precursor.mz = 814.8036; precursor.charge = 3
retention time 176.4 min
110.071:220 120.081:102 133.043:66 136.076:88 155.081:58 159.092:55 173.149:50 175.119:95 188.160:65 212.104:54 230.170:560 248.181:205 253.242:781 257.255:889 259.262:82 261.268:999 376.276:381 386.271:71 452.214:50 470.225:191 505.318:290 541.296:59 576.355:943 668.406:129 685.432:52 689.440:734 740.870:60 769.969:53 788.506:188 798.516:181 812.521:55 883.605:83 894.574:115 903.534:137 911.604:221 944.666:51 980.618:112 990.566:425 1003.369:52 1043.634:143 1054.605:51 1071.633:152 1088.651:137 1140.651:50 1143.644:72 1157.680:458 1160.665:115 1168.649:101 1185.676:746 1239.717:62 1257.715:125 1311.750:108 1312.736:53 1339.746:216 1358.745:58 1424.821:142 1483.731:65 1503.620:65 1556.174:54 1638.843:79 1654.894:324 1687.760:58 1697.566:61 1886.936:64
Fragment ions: 376.28 y1+ | 505.32 y2+ | 576.36 y3+ | 689.44 y4+ | 788.51 y5+ | 903.53 y6+ | 990.57 y7+ | 1160.67 y9+ | 1257.72 y10+ | 386.27 b1+ | 685.43 b3+ | 798.52 b4+ | 911.60 b5+ | 1071.63 b6+ | 1185.68 b7+ | 1339.75 b9+ | 1654.89 b12+ | 1143.64 y9-NH3+ | 1239.72 y10-H2O+ | 668.41 b3-NH3+ | 894.57 b5-NH3+ | 1054.61 b6-NH3+ | 1168.65 b7-NH3+ | 883.61 a5+ | 1043.63 a6+ | 1157.68 a7+ | 1311.75 a9+ | 155.08 internal-PG | 212.10 internal-NP | 470.23 internal-PGLSD | 133.04 Imm-C(cam) | 159.09 Imm-W | 230.17 whole tag
Rank 1: [TMT6plex]-RWLLLC[Carbamidomethyl]NPGLSDVIAEK[TMT6plex] 99%
Mods: a TMT 6/10/11-plex tag on the N-terminus, carbamidomethylation on C6 and a TMT 6/10/11-plex tag on K17
Theoretical neutral mass: 2441.3870 Da
Error: +0.8 ppm
Intensity explained: 61%
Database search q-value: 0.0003
Protein match: Alpha-1,4 glucan phosphorylase (MGAL_10B047227, A0A8B6CW94)
Location: 492-508
Species: Mytilus galloprovincialis
Measured neutral mass: 2441.389 Da

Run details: organism=Mytilus galloprovincialis. Sample conditions: run type: fraction series; material: gills; mixed conditions: control, solvent control (acetone) and TDCPP 10 µg/L at 7 and 28 days; extract: high pH reversed-phase peptide fraction; fraction: fraction 8. Protein cleavage by trypsin. Mass spectrometer: LTQ Orbitrap Elite.